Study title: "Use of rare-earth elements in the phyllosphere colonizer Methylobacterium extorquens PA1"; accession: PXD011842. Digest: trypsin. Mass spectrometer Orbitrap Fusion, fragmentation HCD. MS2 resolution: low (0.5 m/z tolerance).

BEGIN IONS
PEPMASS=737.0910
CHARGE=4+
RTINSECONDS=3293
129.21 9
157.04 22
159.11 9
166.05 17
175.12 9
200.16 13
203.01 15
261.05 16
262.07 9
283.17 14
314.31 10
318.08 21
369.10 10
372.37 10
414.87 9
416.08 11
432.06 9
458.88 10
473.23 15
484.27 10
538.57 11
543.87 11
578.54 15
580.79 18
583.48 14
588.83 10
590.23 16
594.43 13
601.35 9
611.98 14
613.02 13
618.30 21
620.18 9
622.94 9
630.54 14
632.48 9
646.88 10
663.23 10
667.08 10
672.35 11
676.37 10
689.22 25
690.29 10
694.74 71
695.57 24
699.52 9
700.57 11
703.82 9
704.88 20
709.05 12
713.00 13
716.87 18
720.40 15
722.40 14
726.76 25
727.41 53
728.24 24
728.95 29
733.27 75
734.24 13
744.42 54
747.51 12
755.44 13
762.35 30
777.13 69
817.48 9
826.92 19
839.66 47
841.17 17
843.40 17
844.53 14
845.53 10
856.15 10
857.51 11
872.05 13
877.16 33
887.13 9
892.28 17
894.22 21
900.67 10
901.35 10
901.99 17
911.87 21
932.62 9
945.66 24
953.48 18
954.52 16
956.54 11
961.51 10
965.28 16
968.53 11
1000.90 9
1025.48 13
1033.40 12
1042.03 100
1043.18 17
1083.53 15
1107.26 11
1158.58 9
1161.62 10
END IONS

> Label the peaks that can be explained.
{"159.11": "imm(W)", "175.12": "a2", "203.01": "b2", "261.05": "y2", "318.08": "b3", "432.06": "b4", "618.30": "b5", "630.54": "y5", "694.74": "y18(3+)", "762.35": "y13(2+)", "777.13": "y20(3+)", "843.40": "y14(2+)", "877.16": "y22(3+)", "900.67": "y15(2+)", "945.66": "y8", "961.51": "b8", "1000.90": "b17(2+)", "1158.58": "b20(2+)"}

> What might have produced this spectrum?
SDDNWVM(+15.99)PGKNYDSNNFSDLKQINK
Probability: 0.95
Other candidates: nothing close